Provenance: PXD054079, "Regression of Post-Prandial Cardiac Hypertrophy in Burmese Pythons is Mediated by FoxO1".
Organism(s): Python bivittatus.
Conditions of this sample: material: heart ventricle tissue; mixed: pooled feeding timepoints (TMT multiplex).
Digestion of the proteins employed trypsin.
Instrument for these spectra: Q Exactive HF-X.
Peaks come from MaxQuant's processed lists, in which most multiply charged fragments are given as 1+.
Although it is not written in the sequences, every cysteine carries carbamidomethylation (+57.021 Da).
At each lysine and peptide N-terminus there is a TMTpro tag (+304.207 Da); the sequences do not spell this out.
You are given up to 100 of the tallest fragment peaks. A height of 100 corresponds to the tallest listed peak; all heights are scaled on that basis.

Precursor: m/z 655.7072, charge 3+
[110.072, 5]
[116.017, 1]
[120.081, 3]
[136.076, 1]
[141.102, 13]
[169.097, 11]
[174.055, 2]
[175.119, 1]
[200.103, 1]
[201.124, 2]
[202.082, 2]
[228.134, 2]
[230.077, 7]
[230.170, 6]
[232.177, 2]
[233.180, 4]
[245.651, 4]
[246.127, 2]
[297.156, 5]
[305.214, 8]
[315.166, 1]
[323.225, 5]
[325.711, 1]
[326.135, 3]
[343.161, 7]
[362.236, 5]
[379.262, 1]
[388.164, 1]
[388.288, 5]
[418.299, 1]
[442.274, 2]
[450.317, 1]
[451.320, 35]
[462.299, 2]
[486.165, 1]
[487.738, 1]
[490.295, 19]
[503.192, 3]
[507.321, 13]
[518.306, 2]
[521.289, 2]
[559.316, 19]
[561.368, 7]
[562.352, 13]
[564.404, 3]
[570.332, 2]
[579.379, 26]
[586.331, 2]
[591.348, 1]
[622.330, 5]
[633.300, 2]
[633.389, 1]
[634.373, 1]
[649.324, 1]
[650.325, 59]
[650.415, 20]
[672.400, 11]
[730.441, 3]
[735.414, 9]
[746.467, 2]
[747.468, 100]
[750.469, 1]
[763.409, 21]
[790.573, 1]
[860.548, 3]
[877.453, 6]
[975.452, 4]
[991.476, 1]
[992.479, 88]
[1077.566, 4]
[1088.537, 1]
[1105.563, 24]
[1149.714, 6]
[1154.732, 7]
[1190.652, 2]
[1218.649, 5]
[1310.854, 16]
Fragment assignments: {"PA-CO internal": 141.102, "PA internal": 169.097, "AQ internal": 200.103, "ND-CO internal": 202.082, "IN internal": 228.134, "ND internal": 230.077, "PAQ internal": 297.156, "intact tag": 305.214, "y3++": 325.711, "IND internal": 343.161, "b1": 362.236, "CIN internal": 388.164, "y1": 451.320, "a2": 462.299, "b2": 490.295, "CIND internal": 503.192, "y2-H2O": 561.368, "y2-NH3": 562.352, "y2": 579.379, "a3": 622.330, "b3-NH3": 633.300, "y3-NH3": 633.389, "b3": 650.325, "y3": 650.415, "y4-NH3": 730.441, "a4": 735.414, "y4": 747.468, "b4": 763.409, "y5": 860.548, "b5": 877.453, "b6-NH3": 975.452, "b6": 992.479, "a7": 1077.566, "b7-NH3": 1088.537, "b7": 1105.563, "a8": 1190.652, "b8": 1218.649}
Candidate: GQCINDLIPAQK 99%
Chemical formula: C73[13C]14H147N19[15N]4O25S
Share of listed intensity explained: 78%
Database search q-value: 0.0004
Protein: creatine kinase (CKB, A0A9F5N2P9)
Species: Python bivittatus
Precursor neutral mass: 1964.100 Da
Order not shown by the fragments: none